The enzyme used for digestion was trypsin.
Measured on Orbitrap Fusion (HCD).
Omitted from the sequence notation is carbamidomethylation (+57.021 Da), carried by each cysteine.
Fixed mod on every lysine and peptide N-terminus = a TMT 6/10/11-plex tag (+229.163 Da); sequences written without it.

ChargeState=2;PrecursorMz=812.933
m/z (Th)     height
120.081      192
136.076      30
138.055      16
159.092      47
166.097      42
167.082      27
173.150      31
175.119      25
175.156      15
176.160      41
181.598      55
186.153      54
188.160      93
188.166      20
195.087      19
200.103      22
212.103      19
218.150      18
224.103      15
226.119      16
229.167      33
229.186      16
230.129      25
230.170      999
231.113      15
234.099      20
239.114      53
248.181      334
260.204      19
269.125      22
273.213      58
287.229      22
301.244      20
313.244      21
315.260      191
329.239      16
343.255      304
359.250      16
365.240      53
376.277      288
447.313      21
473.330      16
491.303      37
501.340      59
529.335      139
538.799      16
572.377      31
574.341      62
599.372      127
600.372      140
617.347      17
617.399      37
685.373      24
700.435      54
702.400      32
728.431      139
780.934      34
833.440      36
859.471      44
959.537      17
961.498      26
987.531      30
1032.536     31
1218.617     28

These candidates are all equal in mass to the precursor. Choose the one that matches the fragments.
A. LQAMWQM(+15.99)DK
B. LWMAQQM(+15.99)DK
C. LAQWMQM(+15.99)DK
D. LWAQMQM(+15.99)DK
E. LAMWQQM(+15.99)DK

Final answer: D, LWAQMQM(+15.99)DK. How many b and y ions match? 5 for A, 6 for B, 6 for C, 8 for D and 5 for E.

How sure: high
Peak assignments: 159.092 is immonium W, 230.170 is intact tag, 315.260 is a1, 343.255 is b1, 359.250 is y1-NH3, 376.277 is y1, 491.303 is y2, 501.340 is a2, 529.335 is b2, 572.377 is a3, 574.341 is y3-CH4SO, 600.372 is b3, 700.435 is a4, 702.400 is y4-CH4SO, 728.431 is b4, 780.934 is precursor-CH4SO^2, 833.440 is y5-CH4SO, 859.471 is b5, 959.537 is a6, 961.498 is y6-CH4SO, 987.531 is b6, 1032.536 is y7-CH4SO, 1218.617 is y8-CH4SO